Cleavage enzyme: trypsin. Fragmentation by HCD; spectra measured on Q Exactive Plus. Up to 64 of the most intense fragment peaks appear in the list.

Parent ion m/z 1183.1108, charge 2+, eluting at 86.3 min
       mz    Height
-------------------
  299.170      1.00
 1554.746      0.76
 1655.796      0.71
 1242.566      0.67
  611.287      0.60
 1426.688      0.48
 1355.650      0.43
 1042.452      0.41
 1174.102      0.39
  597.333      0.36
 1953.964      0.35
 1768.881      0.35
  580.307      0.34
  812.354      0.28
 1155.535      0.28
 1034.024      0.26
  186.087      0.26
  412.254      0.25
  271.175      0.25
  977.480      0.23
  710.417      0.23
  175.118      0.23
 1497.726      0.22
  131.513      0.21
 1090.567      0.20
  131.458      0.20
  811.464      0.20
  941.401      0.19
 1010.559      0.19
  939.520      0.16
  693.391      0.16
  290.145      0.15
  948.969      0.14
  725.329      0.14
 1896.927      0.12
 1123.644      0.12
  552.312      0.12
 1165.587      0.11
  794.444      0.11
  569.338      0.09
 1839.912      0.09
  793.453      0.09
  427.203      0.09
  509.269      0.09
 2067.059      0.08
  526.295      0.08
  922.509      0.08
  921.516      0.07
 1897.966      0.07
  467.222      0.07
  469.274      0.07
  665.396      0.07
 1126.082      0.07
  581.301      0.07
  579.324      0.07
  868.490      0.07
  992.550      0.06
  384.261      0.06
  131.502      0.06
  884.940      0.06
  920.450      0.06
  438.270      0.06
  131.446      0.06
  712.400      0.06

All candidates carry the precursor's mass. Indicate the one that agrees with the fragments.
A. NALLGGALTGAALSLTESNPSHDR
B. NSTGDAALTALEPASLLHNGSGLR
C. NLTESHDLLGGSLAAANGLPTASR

Answer: A
Matched b and y ions per candidate: 37 for A, 2 for B and 2 for C.

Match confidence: almost certain, 99%
Fragment matches:
- b3, 299.17
- y15, 1554.75
- y16, 1655.80
- y11, 1242.57
- y5, 611.29
- y13, 1426.69
- y12, 1355.65
- y9, 1042.45
- precursor-H2O(2+), 1174.10
- b7, 597.33
- y20, 1953.96
- y17, 1768.88
- b7-NH3, 580.31
- y7, 812.35
- y10, 1155.54
- y21(2+), 1034.02
- b2, 186.09
- b4, 412.25
- a3, 271.18
- y20(2+), 977.48
- b8, 710.42
- y1, 175.12
- y14, 1497.73
- y22(2+), 1090.57
- b9, 811.46
- y8, 941.40
- b12, 1010.56
- b11, 939.52
- b8-NH3, 693.39
- y2, 290.15
- y19(2+), 948.97
- y6, 725.33
- y19, 1896.93
- b13, 1123.64
- b9-NH3, 794.44
- a7, 569.34
- y18, 1839.91
- b9-H2O, 793.45
- y3, 427.20
- b6-NH3, 509.27
- b6, 526.30
- b11-H2O, 921.52
- b5, 469.27
- y23(2+), 1126.08
- b7-H2O, 579.32
- b10, 868.49
- b12-H2O, 992.55
- a4, 384.26
- y17(2+), 884.94